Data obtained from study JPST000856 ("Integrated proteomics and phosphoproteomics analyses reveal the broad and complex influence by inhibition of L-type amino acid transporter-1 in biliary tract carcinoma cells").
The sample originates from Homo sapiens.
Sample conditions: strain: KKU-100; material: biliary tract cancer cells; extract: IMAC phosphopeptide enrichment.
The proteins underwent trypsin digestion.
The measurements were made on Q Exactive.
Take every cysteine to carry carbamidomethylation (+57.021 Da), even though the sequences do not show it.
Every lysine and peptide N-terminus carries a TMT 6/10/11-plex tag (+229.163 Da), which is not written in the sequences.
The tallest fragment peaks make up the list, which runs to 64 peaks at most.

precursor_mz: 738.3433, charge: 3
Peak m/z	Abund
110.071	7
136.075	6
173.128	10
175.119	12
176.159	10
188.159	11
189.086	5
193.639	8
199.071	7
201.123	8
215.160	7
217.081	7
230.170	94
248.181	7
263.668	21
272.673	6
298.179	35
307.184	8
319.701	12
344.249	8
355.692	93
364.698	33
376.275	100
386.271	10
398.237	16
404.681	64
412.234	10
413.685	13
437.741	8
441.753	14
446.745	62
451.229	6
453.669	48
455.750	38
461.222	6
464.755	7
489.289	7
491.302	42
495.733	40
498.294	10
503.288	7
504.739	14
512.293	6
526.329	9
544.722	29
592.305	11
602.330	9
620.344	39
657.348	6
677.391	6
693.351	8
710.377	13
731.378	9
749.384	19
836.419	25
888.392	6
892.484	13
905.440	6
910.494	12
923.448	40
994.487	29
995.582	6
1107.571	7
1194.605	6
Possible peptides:
  RAS[Phospho]S[Phospho]DLSIASSEEDK, probability 0.95
Molecular formula: C79[13C]8H149N21[15N]2O39P2
Calculated mass: 2212.0067 Da
Precursor error: +0.6 ppm
Share of listed intensity explained: 54%
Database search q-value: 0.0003
Taxon: Homo sapiens
Stretches of unproven order: A2-D5
Assigned peaks: 376.275 [y1], 230.170 [whole tag], 404.681 [b5-H3PO4²⁺], 453.669 [b5²⁺], 491.302 [y2], 923.448 [y6], 620.344 [y3], 994.487 [y7], 544.722 [b7-H2O²⁺], 836.419 [y5], 263.668 [b3-H3PO4²⁺], 749.384 [y4], 504.739 [b7-H3PO4²⁺], 386.271 [b1], 173.128 [internal-LS-CO], 731.378 [y4-H2O], 526.329 [b3-H3PO4], 602.330 [y3-H2O], 193.639 [b1²⁺], 201.123 [internal-LS], 199.071 [internal-SE-H2O], 1107.571 [y8], 217.081 [internal-SE], 461.222 [b6-H3PO4²⁺], 905.440 [y6-H2O], 1194.605 [y9], 189.086 [internal-SE-CO]